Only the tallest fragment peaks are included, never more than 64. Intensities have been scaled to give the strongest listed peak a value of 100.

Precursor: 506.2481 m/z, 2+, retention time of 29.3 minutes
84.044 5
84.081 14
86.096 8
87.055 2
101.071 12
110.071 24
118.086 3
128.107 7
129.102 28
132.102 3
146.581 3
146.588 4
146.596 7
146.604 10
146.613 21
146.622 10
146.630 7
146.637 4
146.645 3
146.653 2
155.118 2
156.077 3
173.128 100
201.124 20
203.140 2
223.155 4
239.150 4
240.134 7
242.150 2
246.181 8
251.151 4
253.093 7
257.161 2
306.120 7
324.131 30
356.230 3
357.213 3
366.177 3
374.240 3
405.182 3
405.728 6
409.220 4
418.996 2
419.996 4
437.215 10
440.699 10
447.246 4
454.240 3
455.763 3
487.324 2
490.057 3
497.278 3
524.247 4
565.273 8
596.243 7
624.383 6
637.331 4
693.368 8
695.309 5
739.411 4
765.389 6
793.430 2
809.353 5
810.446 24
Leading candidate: HQDSQVNAL
P(correct): 0.90
PTMs: none | Molecular formula: C41H66N14O16 | Monoisotopic mass: 1010.4781 Da | Mass error: +3.5 ppm | Share of listed intensity explained: 16% | Backbone bonds with an ion: 4 of 8 | From protein: Target of rapamycin complex subunit LST8 (MLST8, Q9BVC4) | Position in protein: 40-48 | Protein's organism: Homo sapiens | Precursor neutral mass: 1010.482 Da
Matched peaks:
84.044 5 imm. Q-NH3
84.081 14 ?
86.096 8 imm. L/I
87.055 2 imm. N
101.071 12 imm. Q
110.071 24 imm. H
118.086 3 ?
128.107 7 ?
129.102 28 ?
132.102 3 y1
146.581 3 ?
146.588 4 ?
146.596 7 ?
146.604 10 ?
146.613 21 ?
146.622 10 ?
146.630 7 ?
146.637 4 ?
146.645 3 ?
146.653 2 ?
155.118 2 ?
156.077 3 ?
173.128 100 ?
201.124 20 ?
203.140 2 y2
223.155 4 ?
239.150 4 ?
240.134 7 ?
242.150 2 ?
246.181 8 ?
251.151 4 ?
253.093 7 ?
257.161 2 ?
306.120 7 ?
324.131 30 ?
356.230 3 ?
357.213 3 ?
366.177 3 ?
374.240 3 ?
405.182 3 b7++
405.728 6 ?
409.220 4 ?
418.996 2 ?
419.996 4 ?
437.215 10 ?
440.699 10 b8++
447.246 4 ?
454.240 3 ?
455.763 3 ?
487.324 2 ?
490.057 3 ?
497.278 3 ?
524.247 4 ?
565.273 8 ?
596.243 7 b5
624.383 6 ?
637.331 4 ?
693.368 8 ?
695.309 5 b6
739.411 4 ?
765.389 6 ?
793.430 2 ?
809.353 5 b7
810.446 24 ?
Probable second peptide in the scan: TVADHIQKV, charge 2, m/z 505.79; its peaks: y1 118.09, b2 201.12, y2 246.18, y3 374.24, y4 487.32, b5 524.25, y5 624.38, b6 637.33, y6 739.41, b7 765.39, y7 810.45

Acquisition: The sample was obtained from Homo sapiens. Conditions of this sample: run type: fraction series; strain: SK-N-MC expressing HLA-A*02:01; material: cells; health: Ewing sarcoma; treatment: interferon gamma; dose: 100 IU/mL; time: 24 h; extract: HLA class I peptides (bb7.2 immunoprecipitation); fraction: 1. No protease digestion was performed before the peptides were measured. MS/MS on Orbitrap Fusion, fragmentation by HCD.